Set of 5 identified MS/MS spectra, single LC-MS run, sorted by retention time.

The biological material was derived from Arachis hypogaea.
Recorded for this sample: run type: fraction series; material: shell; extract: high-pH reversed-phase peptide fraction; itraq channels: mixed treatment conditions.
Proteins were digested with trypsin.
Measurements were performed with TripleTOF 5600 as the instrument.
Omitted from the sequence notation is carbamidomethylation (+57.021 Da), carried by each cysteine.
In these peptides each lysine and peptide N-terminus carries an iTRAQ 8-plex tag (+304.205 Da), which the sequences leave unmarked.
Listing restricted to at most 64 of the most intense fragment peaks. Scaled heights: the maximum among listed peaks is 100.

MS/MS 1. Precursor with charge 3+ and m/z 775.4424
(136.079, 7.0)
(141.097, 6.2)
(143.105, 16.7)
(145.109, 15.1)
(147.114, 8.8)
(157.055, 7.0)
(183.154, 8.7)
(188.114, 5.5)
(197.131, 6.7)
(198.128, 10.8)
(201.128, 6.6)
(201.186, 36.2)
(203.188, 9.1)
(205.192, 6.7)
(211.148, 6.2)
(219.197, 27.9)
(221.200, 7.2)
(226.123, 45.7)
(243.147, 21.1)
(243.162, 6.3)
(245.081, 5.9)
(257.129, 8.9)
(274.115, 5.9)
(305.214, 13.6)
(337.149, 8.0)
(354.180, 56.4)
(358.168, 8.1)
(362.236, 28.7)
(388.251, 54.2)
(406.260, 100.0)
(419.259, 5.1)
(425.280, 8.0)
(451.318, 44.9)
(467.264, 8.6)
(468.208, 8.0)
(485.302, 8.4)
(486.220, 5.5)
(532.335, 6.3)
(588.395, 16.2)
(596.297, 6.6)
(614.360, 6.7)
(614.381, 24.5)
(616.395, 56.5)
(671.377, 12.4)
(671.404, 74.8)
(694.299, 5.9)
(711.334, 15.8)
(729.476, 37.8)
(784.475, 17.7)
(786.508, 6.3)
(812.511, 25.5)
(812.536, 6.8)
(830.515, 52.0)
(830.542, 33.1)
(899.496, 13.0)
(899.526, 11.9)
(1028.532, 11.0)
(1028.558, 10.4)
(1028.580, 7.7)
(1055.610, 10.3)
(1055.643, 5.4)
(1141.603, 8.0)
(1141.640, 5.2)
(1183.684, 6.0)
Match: TPILTPQQLEDIGYK (secure, 99%)
Interpreted peaks:
(136.079, 7.0) "unknown"
(141.097, 6.2) "unknown"
(143.105, 16.7) "unknown"
(145.109, 15.1) "unknown"
(147.114, 8.8) "unknown"
(157.055, 7.0) "unknown"
(183.154, 8.7) "unknown"
(188.114, 5.5) "unknown"
(197.131, 6.7) "unknown"
(198.128, 10.8) "unknown"
(201.128, 6.6) "unknown"
(201.186, 36.2) "unknown"
(203.188, 9.1) "unknown"
(205.192, 6.7) "unknown"
(211.148, 6.2) "unknown"
(219.197, 27.9) "unknown"
(221.200, 7.2) "unknown"
(226.123, 45.7) "unknown"
(243.147, 21.1) "unknown"
(243.162, 6.3) "unknown"
(245.081, 5.9) "unknown"
(257.129, 8.9) "unknown"
(274.115, 5.9) "unknown"
(305.214, 13.6) "intact tag"
(337.149, 8.0) "unknown"
(354.180, 56.4) "unknown"
(358.168, 8.1) "unknown"
(362.236, 28.7) "unknown"
(388.251, 54.2) "unknown"
(406.260, 100.0) "b1"
(419.259, 5.1) "unknown"
(425.280, 8.0) "unknown"
(451.318, 44.9) "y1"
(467.264, 8.6) "PQQL internal"
(468.208, 8.0) "unknown"
(485.302, 8.4) "b2-H2O"
(486.220, 5.5) "QLED internal"
(532.335, 6.3) "unknown"
(588.395, 16.2) "a3"
(596.297, 6.6) "unknown"
(614.360, 6.7) "unknown"
(614.381, 24.5) "y2"
(616.395, 56.5) "b3"
(671.377, 12.4) "unknown"
(671.404, 74.8) "y3"
(694.299, 5.9) "unknown"
(711.334, 15.8) "PQQLED internal"
(729.476, 37.8) "b4"
(784.475, 17.7) "y4"
(786.508, 6.3) "unknown"
(812.511, 25.5) "b5-H2O"
(812.536, 6.8) "unknown"
(830.515, 52.0) "unknown"
(830.542, 33.1) "unknown"
(899.496, 13.0) "unknown"
(899.526, 11.9) "y5"
(1028.532, 11.0) "unknown"
(1028.558, 10.4) "y6"
(1028.580, 7.7) "unknown"
(1055.610, 10.3) "unknown"
(1055.643, 5.4) "b7"
(1141.603, 8.0) "unknown"
(1141.640, 5.2) "y7"
(1183.684, 6.0) "b8"

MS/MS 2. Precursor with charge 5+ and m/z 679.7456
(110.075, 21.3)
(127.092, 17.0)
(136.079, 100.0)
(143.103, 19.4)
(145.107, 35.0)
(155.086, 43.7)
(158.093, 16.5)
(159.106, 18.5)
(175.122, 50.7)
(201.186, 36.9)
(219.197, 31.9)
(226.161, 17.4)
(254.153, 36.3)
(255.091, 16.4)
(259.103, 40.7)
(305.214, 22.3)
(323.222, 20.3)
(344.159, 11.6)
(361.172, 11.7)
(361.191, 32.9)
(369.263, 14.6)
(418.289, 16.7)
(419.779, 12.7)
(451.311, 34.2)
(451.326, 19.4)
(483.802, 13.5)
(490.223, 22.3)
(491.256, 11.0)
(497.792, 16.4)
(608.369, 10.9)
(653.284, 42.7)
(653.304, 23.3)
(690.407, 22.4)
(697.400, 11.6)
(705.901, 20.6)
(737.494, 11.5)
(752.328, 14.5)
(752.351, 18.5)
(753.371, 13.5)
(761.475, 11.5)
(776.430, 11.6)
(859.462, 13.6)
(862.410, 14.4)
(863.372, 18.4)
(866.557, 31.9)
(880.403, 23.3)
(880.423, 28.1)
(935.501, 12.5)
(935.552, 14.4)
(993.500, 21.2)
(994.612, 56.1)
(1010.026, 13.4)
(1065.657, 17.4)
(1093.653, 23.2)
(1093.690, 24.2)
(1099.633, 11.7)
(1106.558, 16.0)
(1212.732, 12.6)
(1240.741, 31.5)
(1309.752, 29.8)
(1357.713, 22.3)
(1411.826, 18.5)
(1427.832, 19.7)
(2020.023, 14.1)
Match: KEQVFSTYSDNQPGVLIQVYEGER (probable, 90%)
Interpreted peaks:
(110.075, 21.3) "unknown"
(127.092, 17.0) "unknown"
(136.079, 100.0) "unknown"
(143.103, 19.4) "unknown"
(145.107, 35.0) "unknown"
(155.086, 43.7) "unknown"
(158.093, 16.5) "y1-NH3"
(159.106, 18.5) "unknown"
(175.122, 50.7) "y1"
(201.186, 36.9) "unknown"
(219.197, 31.9) "unknown"
(226.161, 17.4) "unknown"
(254.153, 36.3) "unknown"
(255.091, 16.4) "unknown"
(259.103, 40.7) "unknown"
(305.214, 22.3) "intact tag"
(323.222, 20.3) "unknown"
(344.159, 11.6) "y3-NH3"
(361.172, 11.7) "unknown"
(361.191, 32.9) "unknown"
(369.263, 14.6) "b1(2+)"
(418.289, 16.7) "unknown"
(419.779, 12.7) "unknown"
(451.311, 34.2) "unknown"
(451.326, 19.4) "unknown"
(483.802, 13.5) "unknown"
(490.223, 22.3) "y4"
(491.256, 11.0) "unknown"
(497.792, 16.4) "unknown"
(608.369, 10.9) "unknown"
(653.284, 42.7) "y5"
(653.304, 23.3) "unknown"
(690.407, 22.4) "unknown"
(697.400, 11.6) "unknown"
(705.901, 20.6) "b7-H2O(2+)"
(737.494, 11.5) "unknown"
(752.328, 14.5) "unknown"
(752.351, 18.5) "y6"
(753.371, 13.5) "unknown"
(761.475, 11.5) "unknown"
(776.430, 11.6) "unknown"
(859.462, 13.6) "unknown"
(862.410, 14.4) "y7-H2O"
(863.372, 18.4) "y7-NH3"
(866.557, 31.9) "b2"
(880.403, 23.3) "unknown"
(880.423, 28.1) "y7"
(935.501, 12.5) "unknown"
(935.552, 14.4) "unknown"
(993.500, 21.2) "y8"
(994.612, 56.1) "b3"
(1010.026, 13.4) "b12-NH3(2+)"
(1065.657, 17.4) "unknown"
(1093.653, 23.2) "unknown"
(1093.690, 24.2) "b4"
(1099.633, 11.7) "unknown"
(1106.558, 16.0) "unknown"
(1212.732, 12.6) "unknown"
(1240.741, 31.5) "b5"
(1309.752, 29.8) "b6-H2O"
(1357.713, 22.3) "unknown"
(1411.826, 18.5) "b7-NH3"
(1427.832, 19.7) "unknown"
(2020.023, 14.1) "unknown"

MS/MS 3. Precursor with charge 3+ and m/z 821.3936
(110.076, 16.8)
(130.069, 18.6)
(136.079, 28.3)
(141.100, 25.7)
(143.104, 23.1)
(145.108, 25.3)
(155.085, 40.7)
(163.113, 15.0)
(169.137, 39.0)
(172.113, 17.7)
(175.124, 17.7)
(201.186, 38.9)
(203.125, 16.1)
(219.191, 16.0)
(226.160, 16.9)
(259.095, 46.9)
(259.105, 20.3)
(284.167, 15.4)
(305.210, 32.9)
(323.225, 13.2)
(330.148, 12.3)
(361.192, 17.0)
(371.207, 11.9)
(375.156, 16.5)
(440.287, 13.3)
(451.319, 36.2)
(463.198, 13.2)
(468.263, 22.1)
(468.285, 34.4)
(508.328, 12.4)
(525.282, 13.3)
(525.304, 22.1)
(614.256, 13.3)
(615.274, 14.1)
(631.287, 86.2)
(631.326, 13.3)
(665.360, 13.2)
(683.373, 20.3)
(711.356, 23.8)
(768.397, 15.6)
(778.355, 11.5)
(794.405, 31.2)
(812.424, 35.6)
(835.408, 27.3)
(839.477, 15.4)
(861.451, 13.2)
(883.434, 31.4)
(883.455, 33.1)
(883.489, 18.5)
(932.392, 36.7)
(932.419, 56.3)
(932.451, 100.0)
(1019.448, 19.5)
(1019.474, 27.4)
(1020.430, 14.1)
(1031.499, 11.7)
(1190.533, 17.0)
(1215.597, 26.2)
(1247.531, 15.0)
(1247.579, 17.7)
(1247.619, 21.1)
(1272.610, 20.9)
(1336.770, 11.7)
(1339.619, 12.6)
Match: YGWTAFCGPVSPGFPAACGR (probable, 90%)
Interpreted peaks:
(110.076, 16.8) "unknown"
(130.069, 18.6) "unknown"
(136.079, 28.3) "unknown"
(141.100, 25.7) "unknown"
(143.104, 23.1) "unknown"
(145.108, 25.3) "unknown"
(155.085, 40.7) "unknown"
(163.113, 15.0) "unknown"
(169.137, 39.0) "unknown"
(172.113, 17.7) "unknown"
(175.124, 17.7) "unknown"
(201.186, 38.9) "unknown"
(203.125, 16.1) "unknown"
(219.191, 16.0) "unknown"
(226.160, 16.9) "unknown"
(259.095, 46.9) "unknown"
(259.105, 20.3) "unknown"
(284.167, 15.4) "unknown"
(305.210, 32.9) "intact tag"
(323.225, 13.2) "unknown"
(330.148, 12.3) "unknown"
(361.192, 17.0) "unknown"
(371.207, 11.9) "unknown"
(375.156, 16.5) "unknown"
(440.287, 13.3) "a1"
(451.319, 36.2) "unknown"
(463.198, 13.2) "unknown"
(468.263, 22.1) "unknown"
(468.285, 34.4) "unknown"
(508.328, 12.4) "unknown"
(525.282, 13.3) "unknown"
(525.304, 22.1) "b2"
(614.256, 13.3) "unknown"
(615.274, 14.1) "unknown"
(631.287, 86.2) "y6"
(631.326, 13.3) "unknown"
(665.360, 13.2) "unknown"
(683.373, 20.3) "a3"
(711.356, 23.8) "unknown"
(768.397, 15.6) "unknown"
(778.355, 11.5) "y7"
(794.405, 31.2) "b4-H2O"
(812.424, 35.6) "b4"
(835.408, 27.3) "unknown"
(839.477, 15.4) "unknown"
(861.451, 13.2) "unknown"
(883.434, 31.4) "unknown"
(883.455, 33.1) "b5"
(883.489, 18.5) "unknown"
(932.392, 36.7) "unknown"
(932.419, 56.3) "unknown"
(932.451, 100.0) "y9"
(1019.448, 19.5) "unknown"
(1019.474, 27.4) "y10"
(1020.430, 14.1) "unknown"
(1031.499, 11.7) "unknown"
(1190.533, 17.0) "unknown"
(1215.597, 26.2) "y12"
(1247.531, 15.0) "unknown"
(1247.579, 17.7) "b8"
(1247.619, 21.1) "unknown"
(1272.610, 20.9) "y13"
(1336.770, 11.7) "unknown"
(1339.619, 12.6) "unknown"

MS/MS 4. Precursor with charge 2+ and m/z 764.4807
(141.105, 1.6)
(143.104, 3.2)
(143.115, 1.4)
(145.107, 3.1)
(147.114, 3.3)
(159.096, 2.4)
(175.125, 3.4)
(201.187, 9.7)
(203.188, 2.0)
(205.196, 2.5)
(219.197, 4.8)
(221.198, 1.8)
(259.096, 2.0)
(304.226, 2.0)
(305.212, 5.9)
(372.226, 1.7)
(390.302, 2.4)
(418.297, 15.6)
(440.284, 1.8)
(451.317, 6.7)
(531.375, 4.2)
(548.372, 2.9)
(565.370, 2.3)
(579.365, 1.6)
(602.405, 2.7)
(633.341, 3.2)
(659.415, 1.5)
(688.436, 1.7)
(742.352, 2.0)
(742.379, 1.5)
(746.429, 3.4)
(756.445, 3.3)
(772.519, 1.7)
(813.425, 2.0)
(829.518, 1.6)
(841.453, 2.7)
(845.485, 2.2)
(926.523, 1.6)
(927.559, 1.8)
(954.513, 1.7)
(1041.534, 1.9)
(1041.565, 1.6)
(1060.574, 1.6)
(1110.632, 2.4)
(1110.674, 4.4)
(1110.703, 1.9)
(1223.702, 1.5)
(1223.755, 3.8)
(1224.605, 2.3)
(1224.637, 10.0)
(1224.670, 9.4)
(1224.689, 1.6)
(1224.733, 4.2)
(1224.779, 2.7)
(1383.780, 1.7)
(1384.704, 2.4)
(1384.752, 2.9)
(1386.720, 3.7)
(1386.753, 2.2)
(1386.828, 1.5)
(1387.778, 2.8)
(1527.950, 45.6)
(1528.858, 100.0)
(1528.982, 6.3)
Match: ILAGLGFTK (probable, 90%)
Interpreted peaks:
(141.105, 1.6) "unknown"
(143.104, 3.2) "unknown"
(143.115, 1.4) "unknown"
(145.107, 3.1) "unknown"
(147.114, 3.3) "unknown"
(159.096, 2.4) "unknown"
(175.125, 3.4) "unknown"
(201.187, 9.7) "unknown"
(203.188, 2.0) "unknown"
(205.196, 2.5) "unknown"
(219.197, 4.8) "unknown"
(221.198, 1.8) "unknown"
(259.096, 2.0) "unknown"
(304.226, 2.0) "unknown"
(305.212, 5.9) "intact tag"
(372.226, 1.7) "unknown"
(390.302, 2.4) "a1"
(418.297, 15.6) "b1"
(440.284, 1.8) "unknown"
(451.317, 6.7) "y1"
(531.375, 4.2) "b2"
(548.372, 2.9) "unknown"
(565.370, 2.3) "unknown"
(579.365, 1.6) "unknown"
(602.405, 2.7) "b3"
(633.341, 3.2) "unknown"
(659.415, 1.5) "unknown"
(688.436, 1.7) "unknown"
(742.352, 2.0) "unknown"
(742.379, 1.5) "unknown"
(746.429, 3.4) "unknown"
(756.445, 3.3) "y4"
(772.519, 1.7) "b5"
(813.425, 2.0) "unknown"
(829.518, 1.6) "unknown"
(841.453, 2.7) "unknown"
(845.485, 2.2) "unknown"
(926.523, 1.6) "unknown"
(927.559, 1.8) "unknown"
(954.513, 1.7) "unknown"
(1041.534, 1.9) "unknown"
(1041.565, 1.6) "unknown"
(1060.574, 1.6) "unknown"
(1110.632, 2.4) "unknown"
(1110.674, 4.4) "y8"
(1110.703, 1.9) "unknown"
(1223.702, 1.5) "unknown"
(1223.755, 3.8) "unknown"
(1224.605, 2.3) "unknown"
(1224.637, 10.0) "unknown"
(1224.670, 9.4) "unknown"
(1224.689, 1.6) "unknown"
(1224.733, 4.2) "unknown"
(1224.779, 2.7) "unknown"
(1383.780, 1.7) "unknown"
(1384.704, 2.4) "unknown"
(1384.752, 2.9) "unknown"
(1386.720, 3.7) "unknown"
(1386.753, 2.2) "unknown"
(1386.828, 1.5) "unknown"
(1387.778, 2.8) "unknown"
(1527.950, 45.6) "unknown"
(1528.858, 100.0) "unknown"
(1528.982, 6.3) "unknown"

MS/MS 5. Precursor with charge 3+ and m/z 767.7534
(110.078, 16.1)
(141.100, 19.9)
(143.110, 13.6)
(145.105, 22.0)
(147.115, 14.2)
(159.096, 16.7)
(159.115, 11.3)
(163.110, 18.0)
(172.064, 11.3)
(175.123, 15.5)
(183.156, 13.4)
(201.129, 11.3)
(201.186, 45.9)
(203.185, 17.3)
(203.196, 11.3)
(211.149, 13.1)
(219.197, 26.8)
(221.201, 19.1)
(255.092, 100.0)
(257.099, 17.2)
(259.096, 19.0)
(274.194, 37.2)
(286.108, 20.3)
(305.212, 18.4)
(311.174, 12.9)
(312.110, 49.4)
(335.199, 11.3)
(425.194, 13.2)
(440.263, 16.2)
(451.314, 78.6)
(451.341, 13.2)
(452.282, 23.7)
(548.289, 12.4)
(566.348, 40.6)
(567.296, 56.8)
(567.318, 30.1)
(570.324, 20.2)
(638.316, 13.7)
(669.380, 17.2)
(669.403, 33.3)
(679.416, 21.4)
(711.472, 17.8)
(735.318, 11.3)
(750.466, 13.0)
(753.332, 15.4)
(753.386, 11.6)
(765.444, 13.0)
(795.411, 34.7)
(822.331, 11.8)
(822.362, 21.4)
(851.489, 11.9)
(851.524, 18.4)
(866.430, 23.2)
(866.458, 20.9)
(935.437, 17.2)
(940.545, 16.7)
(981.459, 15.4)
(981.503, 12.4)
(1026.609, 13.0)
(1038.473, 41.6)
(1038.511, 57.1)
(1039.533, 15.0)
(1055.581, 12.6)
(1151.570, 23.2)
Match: HGAVPLFVQLLSSGSDDVR (probable, 90%)
Interpreted peaks:
(110.078, 16.1) "unknown"
(141.100, 19.9) "unknown"
(143.110, 13.6) "unknown"
(145.105, 22.0) "unknown"
(147.115, 14.2) "unknown"
(159.096, 16.7) "unknown"
(159.115, 11.3) "unknown"
(163.110, 18.0) "unknown"
(172.064, 11.3) "unknown"
(175.123, 15.5) "unknown"
(183.156, 13.4) "unknown"
(201.129, 11.3) "unknown"
(201.186, 45.9) "unknown"
(203.185, 17.3) "unknown"
(203.196, 11.3) "unknown"
(211.149, 13.1) "unknown"
(219.197, 26.8) "unknown"
(221.201, 19.1) "unknown"
(255.092, 100.0) "unknown"
(257.099, 17.2) "unknown"
(259.096, 19.0) "unknown"
(274.194, 37.2) "unknown"
(286.108, 20.3) "unknown"
(305.212, 18.4) "intact tag"
(311.174, 12.9) "unknown"
(312.110, 49.4) "unknown"
(335.199, 11.3) "b4(2+)"
(425.194, 13.2) "unknown"
(440.263, 16.2) "b6(2+)"
(451.314, 78.6) "unknown"
(451.341, 13.2) "unknown"
(452.282, 23.7) "unknown"
(548.289, 12.4) "unknown"
(566.348, 40.6) "unknown"
(567.296, 56.8) "unknown"
(567.318, 30.1) "unknown"
(570.324, 20.2) "b3"
(638.316, 13.7) "y12(2+)"
(669.380, 17.2) "unknown"
(669.403, 33.3) "b4"
(679.416, 21.4) "unknown"
(711.472, 17.8) "unknown"
(735.318, 11.3) "y7"
(750.466, 13.0) "unknown"
(753.332, 15.4) "unknown"
(753.386, 11.6) "unknown"
(765.444, 13.0) "unknown"
(795.411, 34.7) "unknown"
(822.331, 11.8) "unknown"
(822.362, 21.4) "y8"
(851.489, 11.9) "unknown"
(851.524, 18.4) "unknown"
(866.430, 23.2) "unknown"
(866.458, 20.9) "y16(2+)"
(935.437, 17.2) "y9"
(940.545, 16.7) "unknown"
(981.459, 15.4) "unknown"
(981.503, 12.4) "unknown"
(1026.609, 13.0) "b7"
(1038.473, 41.6) "unknown"
(1038.511, 57.1) "unknown"
(1039.533, 15.0) "unknown"
(1055.581, 12.6) "unknown"
(1151.570, 23.2) "unknown"